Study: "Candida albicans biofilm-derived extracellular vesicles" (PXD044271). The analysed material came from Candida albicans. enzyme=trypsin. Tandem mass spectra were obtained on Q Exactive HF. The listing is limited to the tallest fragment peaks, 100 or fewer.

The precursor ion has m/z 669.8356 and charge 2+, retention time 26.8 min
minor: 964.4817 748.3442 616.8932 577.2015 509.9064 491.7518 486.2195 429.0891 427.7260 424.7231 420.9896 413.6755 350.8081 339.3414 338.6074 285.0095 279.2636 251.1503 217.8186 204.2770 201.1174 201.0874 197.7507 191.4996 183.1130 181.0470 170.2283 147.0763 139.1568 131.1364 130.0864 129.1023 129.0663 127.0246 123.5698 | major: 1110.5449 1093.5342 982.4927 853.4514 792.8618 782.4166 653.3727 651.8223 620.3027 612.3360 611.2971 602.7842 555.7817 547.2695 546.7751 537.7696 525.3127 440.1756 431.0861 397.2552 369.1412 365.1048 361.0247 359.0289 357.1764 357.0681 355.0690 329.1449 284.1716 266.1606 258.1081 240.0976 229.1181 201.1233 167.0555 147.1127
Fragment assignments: 547.2695 (y9-NH3++) | 853.4514 (y7) | 982.4927 (y8) | 546.7751 (y9-H2O++) | 201.1233 (a2) | 284.1716 (y2) | 229.1181 (b2) | 782.4166 (y6) | 555.7817 (y9++) | 1093.5342 (y9-NH3) | 1110.5449 (y9) | 620.3027 (y10++) | 258.1081 (internal-EQ) | 357.1764 (b3) | 240.0976 (internal-EQ-H2O) | 653.3727 (y5) | 147.1127 (y1) | 611.2971 (y10-H2O++) | 329.1449 (internal-QEA) | 266.1606 (y2-H2O) | 397.2552 (y3) | 525.3127 (y4) | 491.7518 (y8++) | 964.4817 (y8-H2O) | 129.1023 (y1-H2O) | 486.2195 (b4) | 251.1503 (internal-IH) | 130.0864 (y1-NH3) | 201.0874 (internal-EA)
Peptide: VEQEAEQQIHK (almost certain, 99%)
PTMs: none; Formula: C56H91N17O21; Monoisotopic mass: 1337.6575 Da; Precursor mass error: -0.7 ppm; Matched intensity: 66%; Backbone bonds with an ion: 10 of 10; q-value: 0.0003; From protein: Small ribosomal subunit protein uS10 (RPS20, Q5A389); Location: 10-20